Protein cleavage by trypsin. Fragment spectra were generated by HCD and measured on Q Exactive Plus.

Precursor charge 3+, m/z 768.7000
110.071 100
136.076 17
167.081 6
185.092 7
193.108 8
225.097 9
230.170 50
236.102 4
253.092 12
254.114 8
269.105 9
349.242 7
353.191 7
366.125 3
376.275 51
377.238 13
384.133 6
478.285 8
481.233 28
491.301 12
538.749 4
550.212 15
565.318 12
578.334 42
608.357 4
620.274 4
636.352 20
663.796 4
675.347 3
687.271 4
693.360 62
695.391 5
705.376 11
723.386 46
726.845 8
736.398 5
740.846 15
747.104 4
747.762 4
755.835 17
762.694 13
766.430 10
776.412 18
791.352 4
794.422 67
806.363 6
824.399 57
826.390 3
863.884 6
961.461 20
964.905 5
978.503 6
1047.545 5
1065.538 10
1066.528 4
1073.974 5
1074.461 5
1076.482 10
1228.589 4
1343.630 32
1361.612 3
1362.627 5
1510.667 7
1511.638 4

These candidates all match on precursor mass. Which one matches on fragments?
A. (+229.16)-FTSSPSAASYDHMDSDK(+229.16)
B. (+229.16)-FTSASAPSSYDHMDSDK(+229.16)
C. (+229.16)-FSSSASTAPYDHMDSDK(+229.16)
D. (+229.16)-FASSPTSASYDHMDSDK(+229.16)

B, that is, (+229.16)-FTSASAPSSYDHMDSDK(+229.16). Matched ions (b and y): 22 for A, 28 for B, 18 for C and 20 for D.

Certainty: very strong, 99%
Fragment annotation: [(110.071, "immonium H"), (136.076, "immonium Y"), (167.081, "internal PS-H2O"), (185.092, "internal PS"), (225.097, "internal DH-CO"), (230.170, "tag ion"), (253.092, "internal DH"), (269.105, "internal HM"), (349.242, "a1"), (376.275, "y1"), (377.238, "b1"), (384.133, "internal DHM"), (478.285, "b2"), (481.233, "y6++"), (491.301, "y2"), (538.749, "y7++"), (550.212, "internal PSSYD"), (565.318, "b3"), (578.334, "y3"), (608.357, "a4"), (620.274, "y8++"), (636.352, "b4"), (663.796, "y9++"), (675.347, "y4-H2O"), (687.271, "internal PSSYDH"), (693.360, "y4"), (695.391, "a5"), (705.376, "b5-H2O"), (723.386, "b5"), (740.846, "b12++"), (755.835, "y11++"), (762.694, "precursor-H2O+++"), (766.430, "a6"), (776.412, "b6-H2O"), (791.352, "y12++"), (794.422, "b6"), (806.363, "b13++"), (824.399, "y5"), (863.884, "b14++"), (961.461, "y6"), (964.905, "b16++"), (978.503, "b8"), (1065.538, "b9"), (1076.482, "y7"), (1228.589, "b10"), (1343.630, "b11"), (1510.667, "y11")]